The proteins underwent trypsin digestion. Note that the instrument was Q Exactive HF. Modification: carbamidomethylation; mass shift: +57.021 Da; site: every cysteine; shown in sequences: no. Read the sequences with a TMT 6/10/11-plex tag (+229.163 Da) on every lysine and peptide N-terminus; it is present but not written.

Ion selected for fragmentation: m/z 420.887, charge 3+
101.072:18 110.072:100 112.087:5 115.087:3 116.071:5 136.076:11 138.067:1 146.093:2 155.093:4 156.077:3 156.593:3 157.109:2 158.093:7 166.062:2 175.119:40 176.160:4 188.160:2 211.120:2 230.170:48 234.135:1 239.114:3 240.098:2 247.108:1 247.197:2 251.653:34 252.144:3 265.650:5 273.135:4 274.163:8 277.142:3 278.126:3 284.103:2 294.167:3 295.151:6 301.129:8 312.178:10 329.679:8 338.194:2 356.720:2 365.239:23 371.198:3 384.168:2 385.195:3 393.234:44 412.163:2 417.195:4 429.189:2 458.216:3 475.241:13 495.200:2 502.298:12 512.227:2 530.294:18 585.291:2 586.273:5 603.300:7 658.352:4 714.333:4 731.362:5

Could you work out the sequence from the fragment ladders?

The neutral mass is 1259.639 Da for the 3+ precursor at m/z 420.887.

y series from the C-terminal end, starting value H2O + H+ (19.018):
y1 175.119: +156.101 = R
y2 312.178: +137.059 = H
y3 475.241: +163.063 = Y
y4 603.300: +128.059 = Q
y5 731.362: +128.062 = Q
Intact peptide (MH+) less the final y ion: 529.28 = maybe H + Y, or N + W, after taking off the terminal +229.16; order not shown

b ions, from the N-terminus, starting at a proton (1.007):
b1 393.234: +392.227 = Y with the terminal +229.16
b2 530.294: +137.060 = H
b3 658.352: +128.058 = Q

Answer: the peptide is YHQQYHR, with calculated mass 1259.636 Da.

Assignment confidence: very high
Interpreted peaks: imm Q (101.072), imm H (110.072), imm R-NH3 (112.087), imm Y (136.076), y2(2+) (156.593), y1-H2O (157.109), y1-NH3 (158.093), y1 (175.119), tag ion (230.170), b2(2+) (265.650), int(YH-CO) (273.135), y2-H2O (294.167), y2-NH3 (295.151), int(YH) (301.129), y2 (312.178), b3(2+) (329.679), a1 (365.239), b4-NH3(2+) (385.195), b1 (393.234), int(QYH) (429.189), y3-NH3 (458.216), y3 (475.241), a2 (502.298), b2 (530.294), y4-H2O (585.291), y4-NH3 (586.273), y4 (603.300), b3 (658.352), y5-NH3 (714.333), y5 (731.362)